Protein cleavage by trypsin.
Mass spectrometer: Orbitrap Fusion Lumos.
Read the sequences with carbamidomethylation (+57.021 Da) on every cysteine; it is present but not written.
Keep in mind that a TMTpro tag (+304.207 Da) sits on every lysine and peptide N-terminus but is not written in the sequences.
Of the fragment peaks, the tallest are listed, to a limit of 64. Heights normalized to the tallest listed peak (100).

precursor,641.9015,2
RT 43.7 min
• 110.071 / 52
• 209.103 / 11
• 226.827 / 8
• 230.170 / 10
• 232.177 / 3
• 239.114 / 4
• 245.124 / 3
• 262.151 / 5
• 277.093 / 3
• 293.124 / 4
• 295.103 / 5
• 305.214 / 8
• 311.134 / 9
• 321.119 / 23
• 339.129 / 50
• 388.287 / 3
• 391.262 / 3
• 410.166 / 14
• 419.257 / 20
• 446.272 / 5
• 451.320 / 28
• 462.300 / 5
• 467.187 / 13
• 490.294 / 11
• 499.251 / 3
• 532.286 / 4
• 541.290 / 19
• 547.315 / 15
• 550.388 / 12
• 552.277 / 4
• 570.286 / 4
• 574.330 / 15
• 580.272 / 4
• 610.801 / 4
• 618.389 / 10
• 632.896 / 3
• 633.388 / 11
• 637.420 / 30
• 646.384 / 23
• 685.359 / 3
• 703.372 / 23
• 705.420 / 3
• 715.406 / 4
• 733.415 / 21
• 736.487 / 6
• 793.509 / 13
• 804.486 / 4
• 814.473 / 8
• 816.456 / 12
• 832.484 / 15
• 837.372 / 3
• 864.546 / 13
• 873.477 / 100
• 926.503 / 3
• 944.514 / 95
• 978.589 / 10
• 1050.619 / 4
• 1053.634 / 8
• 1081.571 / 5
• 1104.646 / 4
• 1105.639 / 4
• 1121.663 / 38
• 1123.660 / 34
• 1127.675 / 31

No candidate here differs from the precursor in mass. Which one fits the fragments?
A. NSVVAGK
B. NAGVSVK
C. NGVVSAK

Answer: B

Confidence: confident, 99%
Peak identities: y3 637.420 | y1 451.320 | b4 646.384 | b5 733.415 | b1 419.257 | b6 832.484 | b3 547.315 | y5 793.509 | y6 864.546 | y2 550.388 | b2 490.294 | precursor-NH3++ 633.388 | a4 618.389 | b6-H2O 814.473 | tag ion 305.214 | y4 736.487 | a2 462.300 | a6 804.486 | b5-H2O 715.406 | a1 391.262 | precursor-H2O++ 632.896 | a5 705.420